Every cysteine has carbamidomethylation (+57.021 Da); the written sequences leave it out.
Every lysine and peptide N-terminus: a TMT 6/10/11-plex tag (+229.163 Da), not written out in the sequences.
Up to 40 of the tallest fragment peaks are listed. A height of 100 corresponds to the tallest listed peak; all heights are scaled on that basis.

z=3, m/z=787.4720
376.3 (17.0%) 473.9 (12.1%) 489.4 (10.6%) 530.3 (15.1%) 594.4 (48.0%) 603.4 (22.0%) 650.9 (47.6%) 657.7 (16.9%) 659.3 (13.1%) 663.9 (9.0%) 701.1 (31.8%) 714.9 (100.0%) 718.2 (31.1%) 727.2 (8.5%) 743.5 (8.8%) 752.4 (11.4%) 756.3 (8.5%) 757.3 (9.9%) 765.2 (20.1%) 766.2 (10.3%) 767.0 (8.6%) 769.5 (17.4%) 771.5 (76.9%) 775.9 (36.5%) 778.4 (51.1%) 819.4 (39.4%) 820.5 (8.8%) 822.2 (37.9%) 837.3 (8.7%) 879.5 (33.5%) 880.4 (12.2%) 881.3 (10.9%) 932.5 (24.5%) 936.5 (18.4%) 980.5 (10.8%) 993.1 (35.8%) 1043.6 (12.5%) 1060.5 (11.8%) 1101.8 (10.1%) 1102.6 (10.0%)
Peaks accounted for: [(376.3, "y1"), (489.4, "y2"), (603.4, "y3"), (718.2, "y4"), (819.4, "y5"), (932.5, "y6"), (1060.5, "y7"), (473.9, "b4++"), (530.3, "b5++"), (594.4, "b6++"), (650.9, "b7++"), (714.9, "b8++"), (771.5, "b9++"), (822.2, "b10++"), (879.5, "b11++"), (936.5, "b12++"), (993.1, "b13++"), (820.5, "y5 isotope")]
Likeliest peptide: KETELQLQLTDNLK
Est. probability: 99%
Alternatives: none in contention
Modifications: only the fixed ones; Elemental formula: C96[13C]12H185N22[15N]3O32; Share of listed intensity explained: 64%; Backbone bonds with an ion: 10 of 13; Protein match: FK506-binding protein 15 (Fkbp15, Q6P9Q6); Protein positions: 663-676; Protein's organism: Mus musculus; Stretches of unproven order: K1-E4

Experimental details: Taxon: Mus musculus. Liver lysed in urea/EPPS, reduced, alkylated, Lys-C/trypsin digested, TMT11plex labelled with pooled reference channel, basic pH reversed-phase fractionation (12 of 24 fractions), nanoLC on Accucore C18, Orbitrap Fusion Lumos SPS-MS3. Experimental condition: material: liver; strain: Collaborative Cross inbred strains (mixed); mixed: 10 Collaborative Cross mice of both sexes plus pooled reference channel. Proteins were digested with trypsin. The mass spectrometer used was Orbitrap Fusion Lumos, with CID as the fragmentation method. Low-resolution MS/MS; allow 0.5 m/z on fragment masses.